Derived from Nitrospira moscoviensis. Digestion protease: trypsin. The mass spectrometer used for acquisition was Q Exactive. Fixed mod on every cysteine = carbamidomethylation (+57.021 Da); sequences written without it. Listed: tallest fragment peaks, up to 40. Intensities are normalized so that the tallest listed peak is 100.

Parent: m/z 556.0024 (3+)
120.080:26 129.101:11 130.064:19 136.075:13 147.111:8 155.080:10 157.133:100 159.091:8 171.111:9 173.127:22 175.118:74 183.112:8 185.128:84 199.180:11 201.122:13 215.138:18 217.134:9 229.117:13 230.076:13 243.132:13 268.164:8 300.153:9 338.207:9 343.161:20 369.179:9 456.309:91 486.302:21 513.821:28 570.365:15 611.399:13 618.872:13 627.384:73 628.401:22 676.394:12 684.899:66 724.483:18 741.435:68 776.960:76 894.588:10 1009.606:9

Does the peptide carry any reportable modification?
The answer is no.

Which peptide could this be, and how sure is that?
IALDNLDAVIALIRR (99%)

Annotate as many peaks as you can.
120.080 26 none
129.101 11 none
130.064 19 none
136.075 13 none
147.111 8 none
155.080 10 none
157.133 100 a2
159.091 8 none
171.111 9 int AV
173.127 22 none
175.118 74 y1
183.112 8 none
185.128 84 b2
199.180 11 none
201.122 13 int LD-CO
215.138 18 none
217.134 9 none
229.117 13 int LD
230.076 13 int DN
243.132 13 none
268.164 8 none
300.153 9 int ALD
338.207 9 none
343.161 20 int LDN
369.179 9 none
456.309 91 y8^2+
486.302 21 none
513.821 28 y9^2+
570.365 15 y10^2+
611.399 13 y5-NH3
618.872 13 y11-NH3^2+
627.384 73 y11^2+
628.401 22 none
676.394 12 none
684.899 66 y12^2+
724.483 18 y6-NH3
741.435 68 y13^2+
776.960 76 y14^2+
894.588 10 y8-NH3
1009.606 9 y9-NH3

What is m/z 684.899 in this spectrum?
The peak at m/z 684.899 is the ion y12^2+, which here means the last 12 residues (DNLDAVIALIRR), charge 2+.